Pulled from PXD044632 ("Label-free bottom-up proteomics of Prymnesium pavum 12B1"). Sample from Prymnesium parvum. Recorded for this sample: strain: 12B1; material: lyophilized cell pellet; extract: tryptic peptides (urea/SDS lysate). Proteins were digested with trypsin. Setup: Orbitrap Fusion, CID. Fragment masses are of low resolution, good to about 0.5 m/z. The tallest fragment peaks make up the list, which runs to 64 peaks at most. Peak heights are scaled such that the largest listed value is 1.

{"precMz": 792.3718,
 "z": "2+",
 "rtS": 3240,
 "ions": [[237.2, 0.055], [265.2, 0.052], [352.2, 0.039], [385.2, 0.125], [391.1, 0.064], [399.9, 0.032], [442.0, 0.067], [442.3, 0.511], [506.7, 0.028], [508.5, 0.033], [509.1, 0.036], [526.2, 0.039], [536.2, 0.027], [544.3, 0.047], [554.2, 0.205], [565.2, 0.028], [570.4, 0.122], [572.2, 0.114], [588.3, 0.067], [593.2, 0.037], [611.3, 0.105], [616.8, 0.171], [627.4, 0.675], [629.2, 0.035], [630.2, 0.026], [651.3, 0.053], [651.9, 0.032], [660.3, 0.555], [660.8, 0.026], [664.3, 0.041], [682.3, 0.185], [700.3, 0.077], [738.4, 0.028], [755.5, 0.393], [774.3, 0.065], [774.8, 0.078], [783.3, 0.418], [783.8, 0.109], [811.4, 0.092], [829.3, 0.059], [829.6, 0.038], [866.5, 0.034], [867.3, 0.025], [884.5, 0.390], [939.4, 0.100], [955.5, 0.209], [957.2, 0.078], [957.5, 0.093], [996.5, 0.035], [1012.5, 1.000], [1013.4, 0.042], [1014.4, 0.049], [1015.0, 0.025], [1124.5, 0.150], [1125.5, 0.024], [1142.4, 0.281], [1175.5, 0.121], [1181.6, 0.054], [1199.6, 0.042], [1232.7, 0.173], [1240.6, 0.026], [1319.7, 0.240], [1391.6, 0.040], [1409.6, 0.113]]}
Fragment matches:
y3 +PLR: 385.2
y4 +G: 442.3
y5 +Q: 570.4
y6 +G: 627.4
y7 +Q: 755.5
y8 +E: 884.5
y9 +A: 955.5
y10 +G: 1012.5
y10++: 506.7
y11 +Y: 1175.5
y11++: 588.3
y12 +G: 1232.7
y12++: 616.8
y13 +S: 1319.7
y13++: 660.3
b2 +TY: 265.2
b3 +S: 352.2
b5 +GY: 572.2
b6 +G: 629.2
b7 +A: 700.3
b8 +E: 829.3
b9 +Q: 957.5
b10 +G: 1014.4
b11 +Q: 1142.4
b12 +G: 1199.6
b14 +PL: 1409.6
y7-NH3: 738.4
y8-H2O: 866.5
b4-H2O: 391.1
b5-H2O: 554.2
b6-H2O: 611.3
b7-H2O: 682.3
b8-H2O: 811.4
b9-H2O: 939.4
b10-H2O: 996.5
b11-H2O: 1124.5
b12-H2O: 1181.6
b14-H2O: 1391.6
a2: 237.2
a5: 544.3
prec-H2O++: 783.3
y10 M+1: 1013.4
Proposed peptide: TYSGYGAEQGQGPLR (confident)
PTMs: none
Elemental formula: C68H102N20O24
Precursor mass error: -5.4 ppm
Cleavages seen: 12 of 14
Precursor neutral mass: 1582.729 Da